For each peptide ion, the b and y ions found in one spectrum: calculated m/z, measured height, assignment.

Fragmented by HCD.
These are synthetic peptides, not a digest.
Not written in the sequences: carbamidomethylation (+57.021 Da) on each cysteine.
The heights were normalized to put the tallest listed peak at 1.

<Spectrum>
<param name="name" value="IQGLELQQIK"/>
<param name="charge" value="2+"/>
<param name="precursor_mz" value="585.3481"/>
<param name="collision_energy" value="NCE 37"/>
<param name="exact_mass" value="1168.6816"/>
<mass>147.113 242.150 260.197 299.171 388.255 412.255 436.266 516.314 528.806 541.298 629.398 654.382 758.441 782.441 871.525 928.546 1056.605</mass>
<rel>0.26 0.73 0.16 0.48 0.27 0.03 0.01 0.28 0.01 0.19 0.49 0.03 0.38 0.09 0.14 1.00 0.06</rel>
<label>"y1+" "b2+" "y2+" "b3+" "y3+" "b4+" "y7++" "y4+" "y9++" "b5+" "y5+" "b6+" "y6+" "b7+" "y7+" "y8+" "y9+"</label>
</Spectrum>

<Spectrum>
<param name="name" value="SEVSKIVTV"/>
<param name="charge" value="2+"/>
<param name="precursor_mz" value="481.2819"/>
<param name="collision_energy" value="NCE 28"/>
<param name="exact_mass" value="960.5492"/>
<mass>118.086 217.082 219.134 316.150 318.202 323.710 372.219 373.245 403.182 422.742 431.286 531.277 559.381 644.361 646.413 743.430 745.482 844.477 874.524</mass>
<rel>0.17 1.00 0.44 0.09 0.02 0.01 0.01 0.03 0.04 0.02 0.02 0.05 0.07 0.13 0.37 0.19 0.45 0.08 0.01</rel>
<label>"y1+" "b2+" "y2+" "b3+" "y3+" "y6++" "b7++" "y7++" "b4+" "b8++" "y4+" "b5+" "y5+" "b6+" "y6+" "b7+" "y7+" "b8+" "y8+"</label>
</Spectrum>

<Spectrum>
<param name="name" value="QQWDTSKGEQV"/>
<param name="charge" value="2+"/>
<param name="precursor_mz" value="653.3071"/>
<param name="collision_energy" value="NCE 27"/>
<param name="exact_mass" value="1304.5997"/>
<mass>118.086 246.145 257.124 525.249 560.304 594.768 647.336 746.310 748.384 863.411 1049.490 1060.469</mass>
<rel>0.09 0.19 0.44 0.11 0.12 0.10 0.32 0.08 0.51 0.65 1.00 0.12</rel>
<label>"y1+" "y2+" "b2+" "y9++" "y5+" "b10++" "y6+" "b6+" "y7+" "y8+" "y9+" "b9+"</label>
</Spectrum>

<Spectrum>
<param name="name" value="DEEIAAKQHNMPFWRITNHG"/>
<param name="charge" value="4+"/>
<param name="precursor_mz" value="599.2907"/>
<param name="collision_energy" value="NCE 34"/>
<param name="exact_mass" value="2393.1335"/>
<mass>213.098 245.077 271.140 327.141 374.119 428.189 442.230 487.203 503.910 511.749 515.765 541.273 564.291 568.770 589.295 612.974 629.811 636.653 674.348 686.833 697.374 717.362 755.362 819.391 883.439 883.453 918.957 954.476 1030.522 1127.574 1258.615</mass>
<rel>0.26 1.00 0.02 0.04 0.46 0.05 0.02 0.03 0.05 0.02 0.03 0.08 0.33 0.04 0.17 0.19 0.10 0.38 0.20 0.13 0.04 0.14 0.26 0.08 0.13 0.13 0.05 0.15 0.04 0.18 0.03</rel>
<label>"y2+" "b2+" "y5++" "y3+" "b3+" "y4+" "y7++" "b4+" "y12+++" "b9++" "y8++" "y5+" "y9++" "b10++" "y14+++" "y15+++" "y10++" "y16+++" "y17+++" "y11++" "y6+" "y18+++" "y12++" "y13++" "y14++" "y7+" "y15++" "y16++" "y8+" "y9+" "y10+"</label>
</Spectrum>

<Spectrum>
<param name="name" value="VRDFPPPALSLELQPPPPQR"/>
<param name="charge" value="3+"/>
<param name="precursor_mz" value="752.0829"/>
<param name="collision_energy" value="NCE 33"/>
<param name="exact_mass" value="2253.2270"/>
<mass>175.119 297.672 346.198 356.692 400.230 405.219 440.737 497.279 497.283 518.272 540.795 594.336 615.325 661.859 691.389 718.401 819.447 880.468 932.531 993.552 1080.584 1322.710</mass>
<rel>0.23 0.07 0.25 0.08 0.07 0.06 0.06 0.26 0.26 0.11 0.13 0.17 0.08 0.06 1.00 0.12 0.13 0.09 0.11 0.08 0.09 0.06</rel>
<label>"y1+" "y5++" "y6++" "b6++" "y3+" "b7++" "b8++" "b9++" "y4+" "b4+" "b10++" "y5+" "b5+" "b12++" "y6+" "b13++" "y7+" "b8+" "y8+" "b9+" "b10+" "b12+"</label>
</Spectrum>

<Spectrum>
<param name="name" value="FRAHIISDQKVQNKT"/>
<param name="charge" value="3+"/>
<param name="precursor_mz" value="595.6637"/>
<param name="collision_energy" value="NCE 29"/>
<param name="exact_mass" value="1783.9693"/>
<mass>120.066 248.160 256.640 304.177 313.182 359.216 362.203 369.724 375.214 413.240 423.246 470.754 480.759 490.262 512.273 524.275 534.783 580.817 589.330 598.830 625.357 637.359 648.365 712.394 717.425 738.441 741.407 769.415 825.473 833.463 845.484 940.500 960.511 1047.543 1068.558 1160.627 1273.711</mass>
<rel>0.09 0.12 0.13 0.03 0.48 0.05 0.11 0.32 0.02 0.14 0.18 0.22 0.04 0.10 1.00 0.10 0.13 0.10 0.20 0.19 0.74 0.01 0.17 0.21 0.12 0.20 0.02 0.18 0.06 0.08 0.06 0.39 0.06 0.28 0.09 0.06 0.01</rel>
<label>"y1+" "y2+" "b4++" "b2+" "b5++" "y6++" "y3+" "b6++" "b3+" "b7++" "y7++" "b8++" "y8++" "y4+" "b4+" "y9++" "b9++" "y10++" "y5+" "b10++" "b5+" "y11++" "b11++" "b12++" "y6+" "b6+" "y13++" "b13++" "b7+" "b14++" "y7+" "b8+" "y8+" "y9+" "b9+" "y10+" "y11+"</label>
</Spectrum>

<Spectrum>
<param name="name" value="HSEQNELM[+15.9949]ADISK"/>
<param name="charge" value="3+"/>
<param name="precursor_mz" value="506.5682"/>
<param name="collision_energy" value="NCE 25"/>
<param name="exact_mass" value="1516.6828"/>
<mass>147.113 225.098 234.145 298.625 340.668 347.229 354.141 363.146 419.688 462.256 482.199 533.293 596.242 680.328 725.285 793.412 838.369</mass>
<rel>0.07 0.07 0.10 0.07 0.13 0.07 0.06 0.31 0.03 0.10 0.22 0.49 0.41 1.00 0.63 0.40 0.11</rel>
<label>"y1+" "b2+" "y2+" "b5++" "y6++" "y3+" "b3+" "b6++" "b7++" "y4+" "b4+" "y5+" "b5+" "y6+" "b6+" "y7+" "b7+"</label>
</Spectrum>

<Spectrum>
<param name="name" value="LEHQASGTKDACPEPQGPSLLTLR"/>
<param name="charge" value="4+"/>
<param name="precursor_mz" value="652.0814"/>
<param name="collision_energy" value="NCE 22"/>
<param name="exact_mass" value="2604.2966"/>
<mass>175.119 243.134 288.203 380.188 380.193 389.251 400.255 428.766 433.531 465.882 502.335 508.251 508.896 541.322 569.778 579.289 583.934 602.941 615.419 649.793 654.370 666.321 698.320 702.451 734.385 762.841 799.504 811.367 827.417 831.411 856.525 875.397 903.907 984.584 1081.636</mass>
<rel>0.02 0.02 0.01 0.02 0.02 0.09 0.28 0.15 0.05 0.02 0.15 0.02 0.15 0.91 0.04 0.03 0.04 0.15 0.05 0.63 0.02 0.04 0.02 0.06 0.08 1.00 0.20 0.04 0.02 0.03 0.27 0.15 0.14 0.03 0.21</rel>
<label>"y1+" "b2+" "y2+" "b11+++" "b3+" "y3+" "y7++" "y8++" "b12+++" "b13+++" "y4+" "b4+" "b14+++" "y10++" "b11++" "b5+" "b16+++" "b17+++" "y5+" "b12++" "y12++" "b6+" "b13++" "y6+" "y13++" "b14++" "y7+" "b15++" "y15++" "y23+++" "y8+" "b16++" "b17++" "y9+" "y10+"</label>
</Spectrum>

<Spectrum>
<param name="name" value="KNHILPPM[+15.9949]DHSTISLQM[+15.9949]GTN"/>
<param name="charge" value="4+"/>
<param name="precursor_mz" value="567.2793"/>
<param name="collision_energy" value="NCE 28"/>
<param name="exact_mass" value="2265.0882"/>
<mass>133.061 234.108 247.148 291.130 303.690 352.216 380.204 438.165 493.288 529.936 567.631 600.303 606.372 610.317 643.819 659.329 694.343 750.885 794.401 850.943 914.972</mass>
<rel>1.00 0.17 0.04 0.09 0.64 0.13 0.30 0.10 0.40 0.20 0.33 0.05 0.59 0.11 0.05 0.17 0.17 0.16 0.55 0.30 0.24</rel>
<label>"y1+" "y2+" "b4++" "y3+" "b5++" "b6++" "b3+" "y4+" "b4+" "b14+++" "b15+++" "b10++" "b5+" "b16+++" "b11++" "b17+++" "b12++" "b13++" "b14++" "b15++" "b16++"</label>
</Spectrum>

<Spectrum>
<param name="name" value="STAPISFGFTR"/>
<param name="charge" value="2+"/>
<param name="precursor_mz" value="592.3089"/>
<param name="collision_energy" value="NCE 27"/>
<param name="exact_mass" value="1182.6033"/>
<mass>175.119 189.087 260.124 276.167 357.177 414.224 423.235 462.751 470.261 480.257 498.269 557.293 627.325 714.357 827.441 924.494 995.531</mass>
<rel>0.01 0.05 0.02 0.01 0.03 0.01 0.01 1.00 0.01 0.10 0.27 0.01 0.12 0.51 0.14 0.68 0.14</rel>
<label>"y1+" "b2+" "b3+" "y2+" "b4+" "y7++" "y3+" "y8++" "b5+" "y4+" "y9++" "b6+" "y5+" "y6+" "y7+" "y8+" "y9+"</label>
</Spectrum>

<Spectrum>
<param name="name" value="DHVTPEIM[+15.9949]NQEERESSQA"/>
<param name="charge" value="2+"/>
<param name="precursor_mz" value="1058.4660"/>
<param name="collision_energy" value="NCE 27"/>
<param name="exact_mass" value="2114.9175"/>
<mass>253.093 352.162 453.209 677.321 679.305 792.389 806.364 832.365 862.881 882.889 906.397 932.423 935.406 1000.953 1013.942 1177.508 1663.723</mass>
<rel>0.78 0.98 1.00 0.08 0.06 0.09 0.12 0.21 0.09 0.12 0.11 0.07 0.05 0.25 0.18 0.05 0.08</rel>
<label>"b2+" "b3+" "b4+" "y6+" "b6+" "b7+" "y7+" "y14++" "b14++" "y15++" "b15++" "y16++" "y8+" "y17++" "b17++" "y10+" "y14+"</label>
</Spectrum>

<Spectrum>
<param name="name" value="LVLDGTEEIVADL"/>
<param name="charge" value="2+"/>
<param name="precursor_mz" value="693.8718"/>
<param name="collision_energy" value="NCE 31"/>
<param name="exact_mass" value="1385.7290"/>
<mass>132.102 213.160 247.129 318.166 326.244 417.234 441.271 530.318 599.340 728.383 857.425 970.509 1069.578</mass>
<rel>0.59 0.35 1.00 0.20 0.04 0.11 0.04 0.04 0.04 0.10 0.84 0.42 0.06</rel>
<label>"y1+" "b2+" "y2+" "y3+" "b3+" "y4+" "b4+" "y5+" "b6+" "b7+" "b8+" "b9+" "b10+"</label>
</Spectrum>